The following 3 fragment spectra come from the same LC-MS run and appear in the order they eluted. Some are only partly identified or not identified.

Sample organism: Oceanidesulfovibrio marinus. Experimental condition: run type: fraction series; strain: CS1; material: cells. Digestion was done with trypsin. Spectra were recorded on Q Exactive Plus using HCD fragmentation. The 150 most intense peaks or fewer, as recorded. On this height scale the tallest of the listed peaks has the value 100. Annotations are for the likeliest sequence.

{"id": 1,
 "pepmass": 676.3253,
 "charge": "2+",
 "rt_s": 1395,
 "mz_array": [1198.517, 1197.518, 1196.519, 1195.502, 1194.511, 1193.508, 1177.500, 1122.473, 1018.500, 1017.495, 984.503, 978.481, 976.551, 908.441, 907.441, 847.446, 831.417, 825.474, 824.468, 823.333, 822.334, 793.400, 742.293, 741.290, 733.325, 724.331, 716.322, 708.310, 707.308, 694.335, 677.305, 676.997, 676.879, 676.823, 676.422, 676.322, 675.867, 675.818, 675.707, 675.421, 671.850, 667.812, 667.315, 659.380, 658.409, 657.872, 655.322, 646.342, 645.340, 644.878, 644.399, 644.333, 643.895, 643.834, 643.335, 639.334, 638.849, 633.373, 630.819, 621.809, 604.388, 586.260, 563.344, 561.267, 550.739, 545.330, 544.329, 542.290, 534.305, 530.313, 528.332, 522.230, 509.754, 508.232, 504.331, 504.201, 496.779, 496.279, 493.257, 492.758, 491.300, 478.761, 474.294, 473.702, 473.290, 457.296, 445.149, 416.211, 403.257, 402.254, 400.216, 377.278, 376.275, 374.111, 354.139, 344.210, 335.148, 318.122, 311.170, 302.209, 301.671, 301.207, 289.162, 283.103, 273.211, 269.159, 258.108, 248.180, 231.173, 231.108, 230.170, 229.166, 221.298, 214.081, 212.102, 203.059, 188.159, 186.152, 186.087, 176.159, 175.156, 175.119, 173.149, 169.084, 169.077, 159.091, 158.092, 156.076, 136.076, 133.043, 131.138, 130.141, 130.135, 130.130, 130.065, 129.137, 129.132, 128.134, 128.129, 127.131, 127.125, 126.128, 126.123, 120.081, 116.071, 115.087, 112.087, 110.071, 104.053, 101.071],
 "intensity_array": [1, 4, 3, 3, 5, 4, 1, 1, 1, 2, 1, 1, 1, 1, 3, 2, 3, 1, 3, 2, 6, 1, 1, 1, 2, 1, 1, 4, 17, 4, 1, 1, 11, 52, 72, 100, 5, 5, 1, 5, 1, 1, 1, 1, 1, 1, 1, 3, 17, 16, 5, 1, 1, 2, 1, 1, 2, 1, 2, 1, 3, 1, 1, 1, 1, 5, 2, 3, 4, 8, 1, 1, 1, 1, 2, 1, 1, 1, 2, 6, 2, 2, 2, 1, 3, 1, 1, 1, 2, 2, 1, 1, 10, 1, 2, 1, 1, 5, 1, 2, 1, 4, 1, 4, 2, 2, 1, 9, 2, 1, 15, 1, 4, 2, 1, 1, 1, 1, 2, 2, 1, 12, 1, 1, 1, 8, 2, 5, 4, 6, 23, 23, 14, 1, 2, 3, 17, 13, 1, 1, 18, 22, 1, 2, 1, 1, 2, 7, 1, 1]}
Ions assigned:
* 676.322 = p^2+
* 676.823 = p^2+ iso1
* 131.138 = reporter
* 130.141 = reporter
* 126.128 = reporter
* 127.125 = reporter
* 645.340 = b4
* 707.308 = y4
* 129.132 = reporter
* 230.170 = whole tag
* 130.135 = reporter
* 128.134 = reporter
* 175.119 = y1
* 530.313 = b3
* 159.091 = W immonium
* 822.334 = y5
* 133.043 = C(cam) immonium
* 318.122 = y2-17
* 708.310 = y4 iso1
* 831.417 = b5
* 646.342 = b4 iso1
* 129.137 = reporter
* 158.092 = y1-17
* 1017.495 = b6
* 823.333 = y5 iso1
* 112.087 = R-17 immonium
* 231.173 = whole tag iso1
* 127.131 = reporter
* 126.123 = reporter
* 335.148 = y2
* 504.201 = y3-17
* 130.130 = reporter
* 128.129 = reporter
* 667.315 = p-18^2+
* 667.812 = p-18^2+ iso1
* 1018.500 = b6 iso1
* 416.211 = b5^2+
Possible peptides:
1. [TMT6plex]-KGDDWWC[Carbamidomethyl]R (confidence 20%)
2. K[TMT6plex]GDDWWC[Carbamidomethyl]R (confidence 10%)
3. another sequence or form (confidence 70%)
Localization is not certain.
Precursor neutral mass: 1350.636 Da

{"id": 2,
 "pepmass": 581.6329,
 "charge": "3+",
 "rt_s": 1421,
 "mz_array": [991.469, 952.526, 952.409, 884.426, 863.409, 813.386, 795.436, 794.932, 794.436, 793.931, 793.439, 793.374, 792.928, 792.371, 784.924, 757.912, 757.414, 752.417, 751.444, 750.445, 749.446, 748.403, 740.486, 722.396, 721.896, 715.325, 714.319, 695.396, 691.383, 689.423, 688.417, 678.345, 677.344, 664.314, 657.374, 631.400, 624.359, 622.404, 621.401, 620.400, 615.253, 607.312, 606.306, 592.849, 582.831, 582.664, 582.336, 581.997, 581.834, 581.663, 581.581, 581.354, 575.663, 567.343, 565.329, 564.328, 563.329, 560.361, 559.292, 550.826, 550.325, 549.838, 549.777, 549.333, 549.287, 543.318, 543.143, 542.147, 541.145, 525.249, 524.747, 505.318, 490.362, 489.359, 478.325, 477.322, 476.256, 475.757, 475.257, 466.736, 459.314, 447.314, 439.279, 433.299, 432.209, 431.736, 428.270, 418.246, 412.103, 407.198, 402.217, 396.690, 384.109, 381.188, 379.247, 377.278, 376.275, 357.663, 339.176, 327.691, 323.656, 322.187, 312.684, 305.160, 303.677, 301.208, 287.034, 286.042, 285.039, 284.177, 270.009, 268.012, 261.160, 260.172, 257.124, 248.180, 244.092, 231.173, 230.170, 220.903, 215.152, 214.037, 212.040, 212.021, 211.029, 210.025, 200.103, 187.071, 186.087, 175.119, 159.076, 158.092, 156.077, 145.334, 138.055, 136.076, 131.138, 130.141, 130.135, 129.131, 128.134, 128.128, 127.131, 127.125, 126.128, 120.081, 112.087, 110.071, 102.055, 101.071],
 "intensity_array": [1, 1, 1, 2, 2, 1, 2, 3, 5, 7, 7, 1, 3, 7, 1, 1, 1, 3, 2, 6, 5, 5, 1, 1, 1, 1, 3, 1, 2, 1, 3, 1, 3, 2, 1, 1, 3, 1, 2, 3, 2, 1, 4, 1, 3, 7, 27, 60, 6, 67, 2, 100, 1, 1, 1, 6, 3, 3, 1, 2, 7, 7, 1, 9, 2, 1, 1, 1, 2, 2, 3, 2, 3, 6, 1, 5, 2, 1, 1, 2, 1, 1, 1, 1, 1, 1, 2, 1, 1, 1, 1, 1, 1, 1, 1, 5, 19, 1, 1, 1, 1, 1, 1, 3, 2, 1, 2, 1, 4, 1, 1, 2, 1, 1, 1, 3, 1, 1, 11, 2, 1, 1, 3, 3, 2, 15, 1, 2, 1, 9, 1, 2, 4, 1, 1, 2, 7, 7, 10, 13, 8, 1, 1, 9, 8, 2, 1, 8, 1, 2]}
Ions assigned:
* 376.275 = y1
* 129.131 = reporter
* 230.170 = whole tag
* 130.135 = reporter
* 127.125 = reporter
* 126.128 = reporter
* 128.134 = reporter
* 130.141 = reporter
* 792.371 = b6
* 131.138 = reporter
* 477.322 = y2
* 377.278 = y1 iso1
* 606.306 = b4
* 677.344 = b5
* 624.359 = y3
* 560.361 = y3-64
* 688.417 = y5-64
* 752.417 = y5
* 303.677 = y3-18^2+
* 120.081 = F immonium
* 101.071 = Q immonium
* 863.409 = b7
* 549.287 = b3
* 476.256 = y7^2+
* 678.345 = b5 iso1
* 478.325 = y2 iso1
* 793.374 = b6 iso1
* 244.092 = internal GAD
* 402.217 = b2
* 991.469 = b8
* 459.314 = y2-18
* 128.128 = reporter
* 607.312 = b4 iso1
* 127.131 = reporter
* 257.124 = internal AQG
* 431.736 = y6-18^2+
* 695.396 = y4
* 689.423 = y5-64 iso1
* 312.684 = y3^2+
* 231.173 = whole tag iso1
* 631.400 = y4-64
Possible peptides:
1. [TMT6plex]-GDFGADAQGAM[Oxidation]TK[TMT6plex] (confidence 99%)
PTMs: a TMT 6/10/11-plex tag on the N-terminus, oxidation on M11 and a TMT 6/10/11-plex tag on K13
Elemental formula: C68[13C]8H121N17[15N]2O25S
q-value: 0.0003
Precursor neutral mass: 1741.877 Da
Order taken from the database: G1-D2

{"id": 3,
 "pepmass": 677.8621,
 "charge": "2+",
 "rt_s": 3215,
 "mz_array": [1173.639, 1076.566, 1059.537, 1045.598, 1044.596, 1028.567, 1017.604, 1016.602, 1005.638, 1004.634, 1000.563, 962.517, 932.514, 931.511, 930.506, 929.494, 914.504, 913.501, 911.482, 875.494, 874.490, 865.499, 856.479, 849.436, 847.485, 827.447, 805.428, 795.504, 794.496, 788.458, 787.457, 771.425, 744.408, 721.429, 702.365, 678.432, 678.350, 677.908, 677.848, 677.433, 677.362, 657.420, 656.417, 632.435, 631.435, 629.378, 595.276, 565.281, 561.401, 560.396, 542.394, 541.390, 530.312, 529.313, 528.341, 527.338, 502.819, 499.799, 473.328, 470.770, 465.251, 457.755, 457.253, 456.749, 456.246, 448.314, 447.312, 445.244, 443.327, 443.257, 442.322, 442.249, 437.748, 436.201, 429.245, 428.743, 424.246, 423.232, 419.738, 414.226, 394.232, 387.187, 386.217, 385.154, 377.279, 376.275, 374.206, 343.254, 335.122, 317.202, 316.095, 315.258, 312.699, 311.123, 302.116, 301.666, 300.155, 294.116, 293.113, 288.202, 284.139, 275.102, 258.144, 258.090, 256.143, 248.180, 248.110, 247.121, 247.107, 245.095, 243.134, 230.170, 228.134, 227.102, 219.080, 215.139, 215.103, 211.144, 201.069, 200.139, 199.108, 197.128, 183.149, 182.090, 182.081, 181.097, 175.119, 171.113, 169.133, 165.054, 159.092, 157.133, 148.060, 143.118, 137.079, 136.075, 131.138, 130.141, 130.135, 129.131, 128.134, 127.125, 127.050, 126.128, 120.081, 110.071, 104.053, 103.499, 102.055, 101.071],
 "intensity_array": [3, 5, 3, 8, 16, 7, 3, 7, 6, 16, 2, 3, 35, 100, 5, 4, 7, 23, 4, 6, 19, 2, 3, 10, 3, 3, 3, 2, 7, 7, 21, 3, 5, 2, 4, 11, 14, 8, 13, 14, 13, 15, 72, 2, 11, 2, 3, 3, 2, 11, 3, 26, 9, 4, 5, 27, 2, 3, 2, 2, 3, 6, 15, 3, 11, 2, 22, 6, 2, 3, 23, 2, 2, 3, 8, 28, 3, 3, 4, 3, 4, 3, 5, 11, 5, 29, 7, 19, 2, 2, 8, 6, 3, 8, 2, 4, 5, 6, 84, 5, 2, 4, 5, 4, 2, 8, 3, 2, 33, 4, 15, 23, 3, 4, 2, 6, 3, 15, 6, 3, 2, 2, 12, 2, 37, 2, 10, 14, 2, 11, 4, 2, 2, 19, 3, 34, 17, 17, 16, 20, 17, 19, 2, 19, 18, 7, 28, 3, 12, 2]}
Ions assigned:
* 931.511 = b7
* 293.113 = y2-18
* 656.417 = b4
* 182.081 = y1
* 932.514 = b7 iso1
* 136.075 = Y immonium
* 104.053 = M immonium
* 541.390 = b3
* 230.170 = whole tag
* 442.322 = b2
* 913.501 = b7-18
* 787.457 = b5
* 129.131 = reporter
* 127.125 = reporter
* 126.128 = reporter
* 343.254 = b1
* 143.118 = internal GL-28
* 874.490 = b6
* 128.134 = reporter
* 131.138 = reporter
* 130.141 = reporter
* 130.135 = reporter
* 1044.596 = b8
* 243.134 = internal LE
* 657.420 = b4 iso1
* 171.113 = internal GL
* 102.055 = E immonium
* 311.123 = y2
* 1045.598 = b8 iso1
* 914.504 = b7-18 iso1
* 1016.602 = a8
* 788.458 = b5 iso1
* 294.116 = y2-18 iso1
* 201.069 = internal MS-18
* 875.494 = b6 iso1
* 315.258 = a1
* 215.139 = internal LE-28
* 300.155 = internal GLE
* 258.144 = internal SGL
* 542.394 = b3 iso1
* 215.103 = internal VD
* 1173.639 = b9
* 856.479 = b6-18
* 387.187 = internal SGLE
* 137.079 = Y immonium iso1
* 1017.604 = a8 iso1
* 443.327 = b2 iso1
* 219.080 = internal MS
Possible peptides:
1. [TMT6plex]-IVVDMSGLEY (confidence 99%)
PTMs: a TMT 6/10/11-plex tag on the N-terminus
Elemental formula: C58[13C]4H100N11[15N]O19S
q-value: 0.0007
Precursor neutral mass: 1353.710 Da
Order taken from the database: none